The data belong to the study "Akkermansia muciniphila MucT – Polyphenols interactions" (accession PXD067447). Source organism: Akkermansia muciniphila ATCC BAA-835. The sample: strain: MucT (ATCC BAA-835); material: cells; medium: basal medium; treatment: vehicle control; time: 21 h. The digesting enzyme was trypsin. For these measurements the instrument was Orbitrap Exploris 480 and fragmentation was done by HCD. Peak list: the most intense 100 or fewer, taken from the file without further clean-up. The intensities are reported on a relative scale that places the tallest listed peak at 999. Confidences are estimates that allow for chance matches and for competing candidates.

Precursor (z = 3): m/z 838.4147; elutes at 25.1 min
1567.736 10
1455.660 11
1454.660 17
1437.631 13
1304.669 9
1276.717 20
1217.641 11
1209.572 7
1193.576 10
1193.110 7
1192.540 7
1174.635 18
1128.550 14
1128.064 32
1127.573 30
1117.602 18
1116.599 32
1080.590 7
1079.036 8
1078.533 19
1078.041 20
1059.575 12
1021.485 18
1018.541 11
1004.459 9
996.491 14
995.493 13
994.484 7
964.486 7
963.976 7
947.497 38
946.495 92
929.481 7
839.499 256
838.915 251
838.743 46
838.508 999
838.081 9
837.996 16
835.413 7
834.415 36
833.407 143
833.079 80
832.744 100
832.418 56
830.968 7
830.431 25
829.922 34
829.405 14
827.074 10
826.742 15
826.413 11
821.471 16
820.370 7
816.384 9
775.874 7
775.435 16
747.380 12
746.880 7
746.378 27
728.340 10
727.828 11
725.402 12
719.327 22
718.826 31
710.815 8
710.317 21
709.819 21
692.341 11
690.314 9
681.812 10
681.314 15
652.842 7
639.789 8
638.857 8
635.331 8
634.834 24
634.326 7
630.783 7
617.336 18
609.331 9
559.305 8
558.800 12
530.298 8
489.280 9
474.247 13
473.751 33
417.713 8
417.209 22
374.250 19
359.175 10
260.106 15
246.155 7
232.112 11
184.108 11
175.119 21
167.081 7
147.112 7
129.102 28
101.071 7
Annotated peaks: 101.071 a(1)+ | 175.119 y(1)+ | 232.112 a(2)+ | 246.155 y(2)+ | 260.106 b(2)+ | 359.175 b(3)+ | 374.250 y(3)+ | 417.209 y(7)++ | 417.713 y(7)++ 13C | 473.751 y(8)++ | 489.280 y(4)+ | 530.298 y(9)++ | 558.800 y(10)++ | 559.305 y(10)++ 13C | 609.331 y(11)++ | 617.336 y(5)+ | 639.789 b(11)-H2O++ | 652.842 y(12)++ | 690.314 b(12)-H2O++ | 718.826 b(13)-H2O++ | 719.327 b(13)-H2O++ 13C | 727.828 b(13)++ | 746.378 y(6)+ | 747.380 y(6)+ 13C | 775.874 b(14)-NH3++ | 816.384 y(7)-NH3+ | 832.418 prec-H2O+++ | 832.744 prec-NH3+++ | 833.079 prec-NH3+++ 13C | 833.407 y(7)+ | 834.415 y(7)+ 13C | 835.413 y(7)+ 13C2 | 929.481 y(8)-NH3+ | 946.495 y(8)+ | 947.497 y(8)+ 13C | 963.976 y(17)++ | 1004.459 b(8)-NH3+ | 1021.485 b(8)+ | 1059.575 y(9)+ | 1078.041 y(19)++ | 1078.533 y(19)++ 13C | 1079.036 y(19)++ 13C2 | 1116.599 y(10)+ | 1117.602 y(10)+ 13C | 1127.573 y(20)++ | 1192.540 b(10)-NH3+ | 1209.572 b(10)+ | 1217.641 y(11)+ | 1304.669 y(12)+ | 1437.631 b(13)-NH3+ | 1454.660 b(13)+ | 1455.660 b(13)+ 13C | 1567.736 b(14)+
Suggested sequence: QMVLDRYDSTSTGILSEQDKAR - very strong, 99%
Formula: C104H173N31O39S
Monoisotopic mass: 2512.2228 Da
Backbone bonds with an ion: 16 of 21
From protein: Putative signal transduction protein with EFhand domain (Amuc_0274, B2UMR0)
Position in protein: 50-71
Taxon: Akkermansia muciniphila
Measured neutral mass: 2512.222 Da
Residues the ladder does not order: Q1-M2, L4-D5, R6-D8, S9-T10